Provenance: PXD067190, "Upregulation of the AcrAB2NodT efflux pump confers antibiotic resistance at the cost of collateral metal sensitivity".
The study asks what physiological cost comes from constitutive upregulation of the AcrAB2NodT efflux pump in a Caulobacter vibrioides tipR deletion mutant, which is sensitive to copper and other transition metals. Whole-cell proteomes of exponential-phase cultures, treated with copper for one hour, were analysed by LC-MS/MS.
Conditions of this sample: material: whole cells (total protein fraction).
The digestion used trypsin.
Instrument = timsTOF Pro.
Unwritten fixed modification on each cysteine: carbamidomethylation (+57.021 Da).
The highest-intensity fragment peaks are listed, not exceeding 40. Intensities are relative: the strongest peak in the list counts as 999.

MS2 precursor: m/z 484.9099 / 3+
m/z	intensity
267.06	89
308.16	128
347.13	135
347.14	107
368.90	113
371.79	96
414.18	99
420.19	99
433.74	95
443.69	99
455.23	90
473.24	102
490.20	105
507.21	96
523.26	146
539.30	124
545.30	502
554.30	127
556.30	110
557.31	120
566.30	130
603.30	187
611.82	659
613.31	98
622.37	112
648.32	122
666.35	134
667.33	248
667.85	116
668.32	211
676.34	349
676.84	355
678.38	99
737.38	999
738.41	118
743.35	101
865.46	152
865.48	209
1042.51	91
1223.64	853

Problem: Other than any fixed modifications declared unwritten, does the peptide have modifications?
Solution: No reportable modification.

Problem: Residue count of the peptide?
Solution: The peptide has 13 residues.

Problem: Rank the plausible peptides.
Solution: TEDELKAEGVAYK - 0.99

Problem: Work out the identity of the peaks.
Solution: 545.30 y10-H2O^2; 554.30 y10^2; 603.30 y11-NH3^2; 611.82 y11^2; 667.33 y12-H2O^2; 676.34 y12^2; 676.84 y12^2 M+1; 737.38 y7; 865.48 y8